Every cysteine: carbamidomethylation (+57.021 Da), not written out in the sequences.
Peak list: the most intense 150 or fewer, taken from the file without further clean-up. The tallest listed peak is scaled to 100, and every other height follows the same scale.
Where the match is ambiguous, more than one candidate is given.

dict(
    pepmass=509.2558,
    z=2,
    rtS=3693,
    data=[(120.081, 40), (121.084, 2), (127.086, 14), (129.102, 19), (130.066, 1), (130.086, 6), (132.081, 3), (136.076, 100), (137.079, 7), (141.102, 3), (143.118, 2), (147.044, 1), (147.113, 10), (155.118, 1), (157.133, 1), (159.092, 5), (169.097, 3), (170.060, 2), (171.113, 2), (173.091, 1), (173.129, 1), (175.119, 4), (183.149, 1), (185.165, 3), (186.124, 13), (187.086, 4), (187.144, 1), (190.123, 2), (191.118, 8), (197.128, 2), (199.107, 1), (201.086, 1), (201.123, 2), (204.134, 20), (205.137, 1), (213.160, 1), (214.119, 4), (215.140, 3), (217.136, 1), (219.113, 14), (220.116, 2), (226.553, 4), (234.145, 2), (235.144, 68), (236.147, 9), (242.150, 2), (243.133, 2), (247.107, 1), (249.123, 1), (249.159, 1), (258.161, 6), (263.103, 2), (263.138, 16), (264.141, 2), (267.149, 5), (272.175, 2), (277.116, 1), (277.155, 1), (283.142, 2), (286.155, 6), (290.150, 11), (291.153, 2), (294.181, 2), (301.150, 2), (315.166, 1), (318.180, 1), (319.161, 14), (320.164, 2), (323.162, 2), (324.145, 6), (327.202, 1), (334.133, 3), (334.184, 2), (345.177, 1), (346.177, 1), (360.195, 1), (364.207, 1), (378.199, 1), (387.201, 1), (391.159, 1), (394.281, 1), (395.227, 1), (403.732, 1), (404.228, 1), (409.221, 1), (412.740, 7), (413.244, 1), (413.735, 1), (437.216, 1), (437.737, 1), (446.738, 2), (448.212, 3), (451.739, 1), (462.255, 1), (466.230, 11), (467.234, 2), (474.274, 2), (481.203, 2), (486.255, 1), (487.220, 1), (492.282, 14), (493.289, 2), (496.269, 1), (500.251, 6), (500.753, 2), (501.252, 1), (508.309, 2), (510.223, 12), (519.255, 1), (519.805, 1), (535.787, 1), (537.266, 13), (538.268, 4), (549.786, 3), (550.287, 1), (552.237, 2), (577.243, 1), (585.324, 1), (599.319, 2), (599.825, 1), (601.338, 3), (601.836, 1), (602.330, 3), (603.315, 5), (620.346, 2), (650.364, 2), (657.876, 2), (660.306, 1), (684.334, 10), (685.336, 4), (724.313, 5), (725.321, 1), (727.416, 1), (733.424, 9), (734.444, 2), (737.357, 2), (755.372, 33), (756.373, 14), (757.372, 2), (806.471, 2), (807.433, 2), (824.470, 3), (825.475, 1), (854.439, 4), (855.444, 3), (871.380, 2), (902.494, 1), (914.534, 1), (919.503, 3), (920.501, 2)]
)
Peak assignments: 120.08: F immonium; 121.08: F immonium M+1; 129.10: y1-H2O; 130.09: y1-NH3; 136.08: Y immonium; 137.08: Y immonium M+1; 143.12: internal VA-CO; 147.11: y1; 171.11: internal VA; 186.12: y2-H2O; 191.12: internal AF-CO; 204.13: y2; 205.14: y2 M+1; 219.11: internal AF; 220.12: internal AF M+1; 235.14: a2; 236.15: a2 M+1; 263.10: internal FD; 263.14: b2; 264.14: b2 M+1; 290.15: internal AFA; 291.15: internal AFA M+1; 301.15: y3-H2O; 318.18: internal VAF; 319.16: y3; 320.16: y3 M+1; 391.16: internal AFDG; 437.22: internal AFAF; 466.23: y4; 467.23: y4 M+1; 500.25: prec-H2O^2; 500.75: prec-H2O^2 M+1; 501.25: prec-H2O^2 M+2; 519.26: y5-H2O; 537.27: y5; 538.27: y5 M+1; 684.33: y6; 685.34: y6 M+1; 737.36: y7-H2O; 755.37: y7; 756.37: y7 M+1; 757.37: y7 M+2; 854.44: y8; 855.44: y8 M+1
Call: YVAFAFDGK - 0.99
Molecular formula: C50H68N10O13
Monoisotopic mass: 1016.4967 Da
Error: +0.3 ppm
Share of listed intensity explained: 66%
Cleavages seen: 8 of 8
Protein: Methyl-accepting transducer domain-containing protein (Ferpe_1331, H9UD15)
Residues: 123-131
Taxon: Fervidobacterium pennivorans
Measured neutral mass: 1016.497 Da
Probably co-isolated: VWIQPTFK (2+, m/z 509.79): 286.16: b2; 294.18: y2; 395.23: y3; 492.28: y4; 733.42: y6; 919.50: y7

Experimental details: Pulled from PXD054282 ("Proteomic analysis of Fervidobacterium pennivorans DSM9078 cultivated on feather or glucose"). Taxon: Fervidobacterium pennivorans DSM 9078. The sample: strain: DSM 9078; genome: CP003260. Digestion of the proteins employed trypsin. The mass spectrometer used for acquisition was Orbitrap Exploris 480.